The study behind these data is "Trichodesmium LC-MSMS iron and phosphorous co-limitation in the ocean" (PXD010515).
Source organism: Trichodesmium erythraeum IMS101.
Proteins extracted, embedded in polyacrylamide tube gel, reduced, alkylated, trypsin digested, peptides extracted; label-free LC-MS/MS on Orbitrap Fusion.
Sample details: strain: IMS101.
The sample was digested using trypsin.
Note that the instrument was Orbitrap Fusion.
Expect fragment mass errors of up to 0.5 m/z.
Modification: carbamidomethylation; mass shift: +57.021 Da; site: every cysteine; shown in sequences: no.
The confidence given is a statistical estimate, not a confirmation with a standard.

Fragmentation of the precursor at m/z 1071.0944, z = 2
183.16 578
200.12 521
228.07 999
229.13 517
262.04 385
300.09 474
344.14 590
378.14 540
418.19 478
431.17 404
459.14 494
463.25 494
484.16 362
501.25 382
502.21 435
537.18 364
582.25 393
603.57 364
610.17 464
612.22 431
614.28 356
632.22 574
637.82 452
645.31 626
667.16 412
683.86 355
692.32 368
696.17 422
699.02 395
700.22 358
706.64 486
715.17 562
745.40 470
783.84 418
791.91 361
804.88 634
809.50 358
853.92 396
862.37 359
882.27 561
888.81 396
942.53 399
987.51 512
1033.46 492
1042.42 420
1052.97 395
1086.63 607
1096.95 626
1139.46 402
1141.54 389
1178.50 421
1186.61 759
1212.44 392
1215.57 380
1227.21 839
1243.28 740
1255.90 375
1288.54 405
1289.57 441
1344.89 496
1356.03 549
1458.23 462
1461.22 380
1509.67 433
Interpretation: INLSDTLERPQEILTLSAK, 90%
Error: +0.1 ppm; Bond coverage: 7 of 18; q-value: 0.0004; Species: Trichodesmium erythraeum; Neutral mass: 2140.174 Da
Assigned peaks:
- y4, 418.19
- y6, 632.22
- y7, 745.40
- y11, 1255.90
- b2, 228.07
- b9, 1042.42
- b10, 1139.46
- b13, 1509.67
- a2 or y2-H2O, 200.12